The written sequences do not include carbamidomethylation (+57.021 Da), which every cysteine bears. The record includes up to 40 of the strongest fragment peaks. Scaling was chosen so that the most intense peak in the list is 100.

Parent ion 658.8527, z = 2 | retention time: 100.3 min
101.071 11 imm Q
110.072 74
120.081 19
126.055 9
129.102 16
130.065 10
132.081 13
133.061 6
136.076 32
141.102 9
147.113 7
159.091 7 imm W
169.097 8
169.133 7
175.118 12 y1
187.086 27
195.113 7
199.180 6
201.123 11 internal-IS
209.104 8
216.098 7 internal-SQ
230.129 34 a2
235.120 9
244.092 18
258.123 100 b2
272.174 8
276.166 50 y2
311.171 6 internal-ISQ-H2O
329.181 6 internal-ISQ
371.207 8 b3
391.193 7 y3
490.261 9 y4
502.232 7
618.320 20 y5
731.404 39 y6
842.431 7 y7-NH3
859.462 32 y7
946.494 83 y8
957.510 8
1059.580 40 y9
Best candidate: AWISQLQVDTR
Assignment confidence: 99%
Mods: none; Formula: C58H93N17O18; Calculated mass: 1315.6884 Da; Share of listed intensity explained: 61%; Backbone bonds with an ion: 9 of 10; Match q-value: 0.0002

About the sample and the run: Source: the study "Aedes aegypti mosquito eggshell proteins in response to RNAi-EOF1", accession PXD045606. The sample comes from Aedes aegypti aegypti. Recorded for this sample: material: eggshell from mature ovarian follicles; extract: 6 M guanidine hydrochloride extraction, gel band; time: 4 days after blood meal. Digestion protease: trypsin. Analysis was carried out on Q Exactive Plus.